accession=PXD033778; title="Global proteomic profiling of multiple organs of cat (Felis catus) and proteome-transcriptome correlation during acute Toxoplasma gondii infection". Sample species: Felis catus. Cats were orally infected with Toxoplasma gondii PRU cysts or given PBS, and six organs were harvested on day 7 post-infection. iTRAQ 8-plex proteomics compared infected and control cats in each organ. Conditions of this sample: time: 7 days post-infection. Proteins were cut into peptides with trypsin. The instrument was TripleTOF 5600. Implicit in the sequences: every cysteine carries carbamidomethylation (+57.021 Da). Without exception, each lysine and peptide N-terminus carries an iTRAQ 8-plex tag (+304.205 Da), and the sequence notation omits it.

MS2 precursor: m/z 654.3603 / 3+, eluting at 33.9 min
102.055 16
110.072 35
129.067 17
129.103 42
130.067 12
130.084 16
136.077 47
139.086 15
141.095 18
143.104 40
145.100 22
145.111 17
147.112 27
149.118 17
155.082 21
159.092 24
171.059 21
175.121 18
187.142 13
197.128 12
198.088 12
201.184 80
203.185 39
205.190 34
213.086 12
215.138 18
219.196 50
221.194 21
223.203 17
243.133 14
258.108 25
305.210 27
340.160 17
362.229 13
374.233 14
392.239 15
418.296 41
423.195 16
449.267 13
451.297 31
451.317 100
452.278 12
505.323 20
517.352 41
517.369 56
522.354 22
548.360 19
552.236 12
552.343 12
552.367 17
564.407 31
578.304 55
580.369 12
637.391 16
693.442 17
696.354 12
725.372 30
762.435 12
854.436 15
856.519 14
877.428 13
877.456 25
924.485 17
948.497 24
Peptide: SIEQDAVNTFTK [90%]
Formula: C72[13C]14H141N21[15N]2O28
Monoisotopic mass: 1960.0727 Da
Mass error: -6.9 ppm
Bond coverage: 7 of 11
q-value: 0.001
Protein: RGS domain-containing protein (AKAP10, A0ABI7XP65)
Species: Felis catus
Precursor neutral mass: 1960.059 Da
Peaks accounted for:
102.055 16 E immonium
110.072 35 ?
129.067 17 ?
129.103 42 ?
130.067 12 ?
130.084 16 ?
136.077 47 ?
139.086 15 ?
141.095 18 ?
143.104 40 ?
145.100 22 ?
145.111 17 ?
147.112 27 ?
149.118 17 ?
155.082 21 ?
159.092 24 ?
171.059 21 ?
175.121 18 ?
187.142 13 ?
197.128 12 ?
198.088 12 ?
201.184 80 ?
203.185 39 ?
205.190 34 ?
213.086 12 ?
215.138 18 ?
219.196 50 ?
221.194 21 ?
223.203 17 ?
243.133 14 ?
258.108 25 ?
305.210 27 whole tag
340.160 17 ?
362.229 13 ?
374.233 14 ?
392.239 15 b1
418.296 41 ?
423.195 16 ?
449.267 13 ?
451.297 31 ?
451.317 100 y1
452.278 12 ?
505.323 20 b2
517.352 41 ?
517.369 56 ?
522.354 22 ?
548.360 19 ?
552.236 12 ?
552.343 12 ?
552.367 17 y2
564.407 31 ?
578.304 55 ?
580.369 12 ?
637.391 16 ?
693.442 17 ?
696.354 12 ?
725.372 30 ?
762.435 12 b4
854.436 15 ?
856.519 14 ?
877.428 13 ?
877.456 25 b5
924.485 17 ?
948.497 24 b6